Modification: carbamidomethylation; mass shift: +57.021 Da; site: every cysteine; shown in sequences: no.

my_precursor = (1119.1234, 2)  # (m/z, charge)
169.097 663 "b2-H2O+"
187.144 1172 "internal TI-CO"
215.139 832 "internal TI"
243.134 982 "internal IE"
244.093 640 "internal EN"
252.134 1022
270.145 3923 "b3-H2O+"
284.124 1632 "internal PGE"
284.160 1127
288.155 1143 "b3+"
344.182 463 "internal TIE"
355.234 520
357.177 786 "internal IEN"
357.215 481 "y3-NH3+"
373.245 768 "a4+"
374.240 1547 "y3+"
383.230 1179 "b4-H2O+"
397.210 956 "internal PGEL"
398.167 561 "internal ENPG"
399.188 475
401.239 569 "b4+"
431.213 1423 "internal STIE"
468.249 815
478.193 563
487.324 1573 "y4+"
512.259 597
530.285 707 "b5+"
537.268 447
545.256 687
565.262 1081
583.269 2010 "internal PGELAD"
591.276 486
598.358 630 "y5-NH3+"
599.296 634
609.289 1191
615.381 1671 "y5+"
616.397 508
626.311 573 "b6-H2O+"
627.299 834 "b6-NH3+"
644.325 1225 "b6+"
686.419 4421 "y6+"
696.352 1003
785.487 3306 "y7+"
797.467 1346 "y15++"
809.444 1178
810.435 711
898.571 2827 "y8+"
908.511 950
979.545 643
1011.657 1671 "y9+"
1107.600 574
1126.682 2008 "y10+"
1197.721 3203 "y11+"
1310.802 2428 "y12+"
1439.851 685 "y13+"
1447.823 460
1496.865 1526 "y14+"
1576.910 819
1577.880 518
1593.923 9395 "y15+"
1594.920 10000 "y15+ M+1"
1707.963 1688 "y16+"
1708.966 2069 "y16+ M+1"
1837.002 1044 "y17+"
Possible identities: {"VSTIENPGELADIIVAQLNLK": "99%"}
Precursor mass error: +0.4 ppm
Cleavages seen: 16 of 20
Protein: Lon protease (lon, A0A161PEK6)
Protein positions: 154-174
Protein's organism: Bdellovibrio bacteriovorus
Order taken from the database: V1-T3, N19-K21

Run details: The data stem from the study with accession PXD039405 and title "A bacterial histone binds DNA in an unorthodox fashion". Experimental condition: organism: Bdellovibrio bacteriovorus; material: cells; extract: whole cell extract; method: Q Exactive, HCD, 120 min gradient. The proteins were cleaved with trypsin. MS2 fragmentation method: HCD.